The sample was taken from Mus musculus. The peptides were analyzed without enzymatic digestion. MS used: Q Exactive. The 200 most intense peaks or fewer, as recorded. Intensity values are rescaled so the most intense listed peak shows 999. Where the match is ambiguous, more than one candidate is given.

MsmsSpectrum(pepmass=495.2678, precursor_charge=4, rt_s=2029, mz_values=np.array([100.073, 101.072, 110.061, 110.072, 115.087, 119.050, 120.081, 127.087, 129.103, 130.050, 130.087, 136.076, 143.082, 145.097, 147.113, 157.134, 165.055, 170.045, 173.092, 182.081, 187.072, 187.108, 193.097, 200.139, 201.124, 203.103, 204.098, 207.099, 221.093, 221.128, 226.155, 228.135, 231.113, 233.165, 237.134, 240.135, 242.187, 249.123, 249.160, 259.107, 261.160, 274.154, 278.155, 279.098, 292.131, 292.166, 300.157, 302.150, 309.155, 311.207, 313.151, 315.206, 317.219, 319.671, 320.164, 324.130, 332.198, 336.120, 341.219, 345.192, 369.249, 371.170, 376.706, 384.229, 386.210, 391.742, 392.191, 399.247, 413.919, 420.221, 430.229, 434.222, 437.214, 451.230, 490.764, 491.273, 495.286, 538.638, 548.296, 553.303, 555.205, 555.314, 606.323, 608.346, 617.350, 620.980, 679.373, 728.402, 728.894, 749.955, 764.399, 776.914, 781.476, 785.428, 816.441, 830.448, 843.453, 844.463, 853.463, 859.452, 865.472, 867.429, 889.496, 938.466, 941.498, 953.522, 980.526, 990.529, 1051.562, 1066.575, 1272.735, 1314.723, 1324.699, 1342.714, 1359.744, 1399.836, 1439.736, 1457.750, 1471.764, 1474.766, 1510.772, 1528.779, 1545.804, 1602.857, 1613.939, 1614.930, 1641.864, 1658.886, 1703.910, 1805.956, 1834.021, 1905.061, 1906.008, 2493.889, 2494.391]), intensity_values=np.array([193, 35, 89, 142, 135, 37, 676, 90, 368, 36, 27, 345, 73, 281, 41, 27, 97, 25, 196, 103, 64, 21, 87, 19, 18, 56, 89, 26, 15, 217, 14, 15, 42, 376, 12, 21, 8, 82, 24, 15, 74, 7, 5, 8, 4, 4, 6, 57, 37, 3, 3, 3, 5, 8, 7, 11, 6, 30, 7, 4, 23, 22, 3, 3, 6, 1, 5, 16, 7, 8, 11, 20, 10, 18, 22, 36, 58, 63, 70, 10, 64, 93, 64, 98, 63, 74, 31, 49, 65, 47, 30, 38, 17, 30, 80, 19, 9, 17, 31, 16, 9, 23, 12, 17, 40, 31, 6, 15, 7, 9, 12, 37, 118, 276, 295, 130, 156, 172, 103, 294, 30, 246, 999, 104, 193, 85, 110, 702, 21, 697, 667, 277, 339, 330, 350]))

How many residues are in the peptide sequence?
Number of residues: 17.

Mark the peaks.
- y2, 204.098
- y5, 608.346
- y6, 679.373
- y7, 816.441
- y11, 1359.744
- y12, 1474.766
- y13, 1545.804
- y14, 1658.886
- y15, 1805.956
- b2, 173.092
- b3, 320.164
- y2-NH3, 187.072
- y3-NH3, 300.157
- y11-NH3, 1342.714
- y12-NH3, 1457.750
- y13-NH3, 1528.779
- y13-H2O(2+), 764.399
- y14-NH3, 1641.864
- b3-H2O, 302.150
- a2, 145.097
- a3, 292.166
- parent-H2O(4+), 490.764
- int. AK, 200.139
- int. TF-CO, 221.128
- int. LN, 228.135
- int. TF-H2O, 231.113
- int. FI-CO, 233.165
- int. TF, 249.123
- int. FI, 261.160
- int. ADH, 324.130
- int. FIA, 332.198
- int. IADH, 437.214
- imm(H), 110.072
- imm(F), 120.081
- imm(Y), 136.076

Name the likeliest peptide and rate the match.
ATFIADHIRHHAKYLNA (very strong)

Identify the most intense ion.
Ion y13 is the peak at m/z 1545.804: the last 13 residues (ADHIRHHAKYLNA), charge 1+.

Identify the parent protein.
S-formylglutathione hydrolase (Esd, Q9R0P3), residues 266 to 282.

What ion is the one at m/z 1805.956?
That peak, m/z 1805.956, is y15: the last 15 residues (FIADHIRHHAKYLNA), charge 1+.

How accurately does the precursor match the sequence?
Expected m/z 495.2656; deviation +4.4 ppm.